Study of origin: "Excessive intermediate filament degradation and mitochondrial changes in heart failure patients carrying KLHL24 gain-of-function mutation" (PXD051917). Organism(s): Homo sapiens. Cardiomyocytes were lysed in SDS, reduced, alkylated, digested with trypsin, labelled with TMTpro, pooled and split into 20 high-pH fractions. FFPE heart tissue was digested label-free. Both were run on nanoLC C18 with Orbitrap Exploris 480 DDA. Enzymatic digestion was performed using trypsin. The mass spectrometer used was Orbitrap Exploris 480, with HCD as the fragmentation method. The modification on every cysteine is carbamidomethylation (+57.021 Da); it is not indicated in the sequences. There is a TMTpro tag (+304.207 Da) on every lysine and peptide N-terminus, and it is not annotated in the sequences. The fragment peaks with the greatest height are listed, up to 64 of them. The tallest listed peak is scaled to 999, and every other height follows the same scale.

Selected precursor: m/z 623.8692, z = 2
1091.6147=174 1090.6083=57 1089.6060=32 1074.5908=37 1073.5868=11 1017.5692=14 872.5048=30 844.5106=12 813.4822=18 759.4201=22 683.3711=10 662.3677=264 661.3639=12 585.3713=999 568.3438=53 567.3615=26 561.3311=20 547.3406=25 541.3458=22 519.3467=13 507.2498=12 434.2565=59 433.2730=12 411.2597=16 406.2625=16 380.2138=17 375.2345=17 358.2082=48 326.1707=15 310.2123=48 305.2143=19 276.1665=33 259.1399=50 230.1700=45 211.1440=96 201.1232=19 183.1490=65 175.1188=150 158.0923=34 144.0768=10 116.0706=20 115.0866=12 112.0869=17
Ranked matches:
1. EIDPIVTR 0.55
2. ELDPIVTR 0.45
I/L variants: identical fragment masses.
Precursor neutral mass: 1245.724 Da
Annotation under the best match: 175.1188 is y1, 276.1665 is y2, 375.2345 is y3, 585.3713 is y5, 813.4822 is y7, 434.2565 is b1, 547.3406 is b2, 662.3677 is b3, 759.4201 is b4, 872.5048 is b5, 158.0923 is y1-17, 259.1399 is y2-17, 358.2082 is y3-17, 567.3615 is y5-18, 568.3438 is y5-17, 683.3711 is y6-17, 406.2625 is a1, 519.3467 is a2, 844.5106 is a5, 183.1490 is internal PI-28, 201.1232 is internal VT, 211.1440 is internal PI, 310.2123 is internal PIV, 326.1707 is internal IDP, 411.2597 is internal PIVT, 112.0869 is immonium R-17, 305.2143 is tag ion